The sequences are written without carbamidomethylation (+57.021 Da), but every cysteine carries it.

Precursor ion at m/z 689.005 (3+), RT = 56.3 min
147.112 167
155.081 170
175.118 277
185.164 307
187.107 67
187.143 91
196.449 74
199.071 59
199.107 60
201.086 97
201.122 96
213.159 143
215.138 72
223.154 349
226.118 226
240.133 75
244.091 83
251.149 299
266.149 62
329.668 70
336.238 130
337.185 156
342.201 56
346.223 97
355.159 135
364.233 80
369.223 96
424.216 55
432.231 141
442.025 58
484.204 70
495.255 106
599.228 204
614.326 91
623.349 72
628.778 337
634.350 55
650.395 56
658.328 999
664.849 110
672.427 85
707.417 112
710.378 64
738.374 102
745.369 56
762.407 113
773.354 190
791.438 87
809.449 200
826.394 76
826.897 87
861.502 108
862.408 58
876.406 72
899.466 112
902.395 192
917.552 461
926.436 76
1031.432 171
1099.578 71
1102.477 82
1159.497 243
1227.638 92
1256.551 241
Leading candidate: VSKPPAASAPGAEEDPEAWR, 0.99
PTMs: none
Formula: C90H137N25O31
Share of listed intensity explained: 49%
Backbone bonds with an ion: 10 of 19
Protein: Proline rich coiled-coil 2C (PRRC2C, A0A671UYW5)
Residues the ladder does not order: V1-S2, K3-A9, P16-E17, A18-W19
Marked peaks:
658.328,y5
628.778,y11^2
175.118,y1
1159.497,y10
1256.551,y11
226.118,int(APG)
599.228,int(PGAEED)
809.449,b9
902.395,y7
773.354,y6
1031.432,y8
337.185,int(PPAA)
432.231,y3
355.159,int(PGAE)
495.255,int(PPAASA)
791.438,b9-18
1102.477,y9
240.133,int(PAA)
329.668,y5^2
484.204,int(PGAEE)
187.107,b2
266.149,int(PPA)
634.350,b7-17
424.216,int(PPAAS)

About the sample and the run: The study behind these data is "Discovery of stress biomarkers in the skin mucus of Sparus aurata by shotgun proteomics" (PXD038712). Organism: Sparus aurata. Protein digestion was performed with trypsin. Acquisition was done on Q Exactive.